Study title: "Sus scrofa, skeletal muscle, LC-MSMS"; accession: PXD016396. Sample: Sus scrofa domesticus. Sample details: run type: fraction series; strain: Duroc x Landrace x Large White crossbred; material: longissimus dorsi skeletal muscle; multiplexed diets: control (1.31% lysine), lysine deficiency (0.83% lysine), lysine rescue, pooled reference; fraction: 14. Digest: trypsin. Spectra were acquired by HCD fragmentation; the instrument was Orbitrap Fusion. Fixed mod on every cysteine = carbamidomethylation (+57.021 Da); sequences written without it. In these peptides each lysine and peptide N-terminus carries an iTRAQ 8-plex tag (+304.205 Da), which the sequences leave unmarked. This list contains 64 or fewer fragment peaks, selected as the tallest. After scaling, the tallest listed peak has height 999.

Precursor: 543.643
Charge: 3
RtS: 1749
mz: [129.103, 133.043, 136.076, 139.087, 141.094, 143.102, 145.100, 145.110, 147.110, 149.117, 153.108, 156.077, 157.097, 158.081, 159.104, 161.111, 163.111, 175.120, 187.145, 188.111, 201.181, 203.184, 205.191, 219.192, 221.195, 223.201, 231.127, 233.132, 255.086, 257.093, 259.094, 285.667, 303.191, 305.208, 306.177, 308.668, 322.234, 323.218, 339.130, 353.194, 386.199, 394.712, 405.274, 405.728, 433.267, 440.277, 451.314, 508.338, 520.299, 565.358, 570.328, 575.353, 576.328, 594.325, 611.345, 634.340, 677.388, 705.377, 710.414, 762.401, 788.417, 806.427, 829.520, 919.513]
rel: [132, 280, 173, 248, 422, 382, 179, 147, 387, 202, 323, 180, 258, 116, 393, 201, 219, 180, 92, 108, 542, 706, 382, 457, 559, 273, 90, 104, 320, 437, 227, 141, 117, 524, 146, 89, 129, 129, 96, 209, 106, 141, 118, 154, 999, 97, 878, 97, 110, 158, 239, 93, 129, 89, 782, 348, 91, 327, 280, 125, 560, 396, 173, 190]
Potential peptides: {"QSNATLVCK": "very high"}
Modifications: only the fixed ones
Elemental formula: C55[13C]14H121N19[15N]2O21S
Calculated monoisotopic mass: 1627.9177 Da
Bond coverage: 8 of 8
Cleavage: one end was not made by the enzyme
Order not fixed by the main ion series: none
Fragment assignments: 451.314 -> y1 +K, 611.345 -> y2 +C, 306.177 -> y2²⁺, 710.414 -> y3 +V, 433.267 -> b1 +Q, 520.299 -> b2 +S, 634.340 -> b3 +N, 705.377 -> b4 +A, 806.427 -> b5 +T, 919.513 -> b6 +L, 594.325 -> y2-NH3, 788.417 -> b5-H2O, 405.274 -> a1, 677.388 -> a4, 133.043 -> immonium C(cam), 305.208 -> whole tag